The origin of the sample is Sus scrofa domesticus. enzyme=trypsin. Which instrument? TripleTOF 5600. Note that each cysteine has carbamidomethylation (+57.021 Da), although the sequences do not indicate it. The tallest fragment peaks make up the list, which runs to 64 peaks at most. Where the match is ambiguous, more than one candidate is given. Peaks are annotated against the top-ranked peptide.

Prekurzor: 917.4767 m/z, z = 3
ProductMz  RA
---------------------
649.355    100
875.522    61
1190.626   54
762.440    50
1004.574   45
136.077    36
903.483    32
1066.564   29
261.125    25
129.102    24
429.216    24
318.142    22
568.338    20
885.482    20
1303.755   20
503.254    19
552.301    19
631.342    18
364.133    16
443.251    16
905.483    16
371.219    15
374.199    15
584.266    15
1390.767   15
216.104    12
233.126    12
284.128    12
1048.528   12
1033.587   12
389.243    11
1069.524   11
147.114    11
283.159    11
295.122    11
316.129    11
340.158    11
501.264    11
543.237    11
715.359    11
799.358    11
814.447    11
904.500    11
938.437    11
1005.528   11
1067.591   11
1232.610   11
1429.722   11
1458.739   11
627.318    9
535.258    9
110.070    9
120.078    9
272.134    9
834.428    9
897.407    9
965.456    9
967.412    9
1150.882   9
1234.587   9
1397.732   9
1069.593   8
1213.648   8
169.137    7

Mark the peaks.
{"147.114": "y1+ +K", "389.243": "y3+ +LE", "552.301": "y4+ +Y", "649.355": "y5+ +P", "762.440": "y6+ +L", "875.522": "y7+ +I", "1004.574": "y8+ +E", "1190.626": "y9+ +W", "1303.755": "y10+ +L", "1390.767": "y11+ +S", "903.483": "b9+", "1066.564": "b10+ +Y", "1213.648": "b11+ +F", "938.437": "b16++", "129.102": "y1-H2O+", "631.342": "y5-H2O+", "834.428": "y13-NH3++", "318.142": "b3-H2O+", "814.447": "b8-H2O+", "885.482": "b9-H2O+", "443.251": "b9-H2O++", "1048.528": "b10-H2O+", "715.359": "b13-H2O++", "261.125": "int. PY", "316.129": "int. WE", "429.216": "int. LWE", "503.254": "int. PYLE", "120.078": "immonium F", "136.077": "immonium Y"}

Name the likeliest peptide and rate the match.
* ATYKPVATAYFM(+15.99)SLWEILPYLEK [99%]

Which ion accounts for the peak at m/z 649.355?
The peak at m/z 649.355 is the ion y5+, which here means the last 5 residues (PYLEK), charge 1+.